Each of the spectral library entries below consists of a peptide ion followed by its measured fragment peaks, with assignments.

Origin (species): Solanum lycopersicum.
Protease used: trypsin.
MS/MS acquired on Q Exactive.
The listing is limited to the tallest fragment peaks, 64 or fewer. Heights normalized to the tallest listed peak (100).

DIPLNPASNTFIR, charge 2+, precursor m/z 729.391
905.4833 100 y8
1019.5280 44 y9
325.1871 39 int(PLN)
183.1493 30 int(IP-CO)
211.1443 29 int(IP)
201.1234 19 a2
1229.6539 15 y11
737.3935 11 y6
129.1022 11
136.0754 10
228.1344 10 int(LN)
453.2464 10 y8²⁺
120.0807 9 immonium F
175.1183 9 y1
1132.6125 9 y10
808.4280 8 b8
1143.5800 8
615.3361 7 y11²⁺
326.1707 6 b3
229.1183 4 b2
147.1123 3
688.8710 3
606.8204 3 y11-NH3²⁺
110.0715 3
233.1653 3 int(FI-CO)
117.1022 3
214.1187 3
689.3629 2
159.0911 2
650.3669 2 y5
814.3812 2
244.1662 2
297.1922 2
215.1389 2
514.3019 2
186.1237 2
225.7988 2
261.1602 2 int(FI)
307.1775 2
116.3272 2
P(correct): 99%

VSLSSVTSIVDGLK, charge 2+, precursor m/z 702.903
1105.6028 100 y11
832.4864 75 y8
136.0755 69
120.0807 60
129.1019 57 y1-H2O
1018.5788 46 y10
282.1804 44 b3-H2O
317.2171 42 y3
215.1387 41
931.5464 25 y9
1014.4800 25
187.1072 24 b2
201.1234 24 int(SL)
147.1125 24 y1
531.3127 21 y5
432.2469 20 y4
1106.6215 20
1127.5643 19
638.3957 18
913.4374 17
260.1970 16 y2
513.3397 15
278.1115 15
438.2314 15
175.1188 14
288.1559 14 int(SLS)
250.1192 14
225.9465 13
395.0871 13
207.1129 13
173.1286 13 int(SL-CO)
159.0921 12
179.0817 12
157.1330 11
P(correct): 99%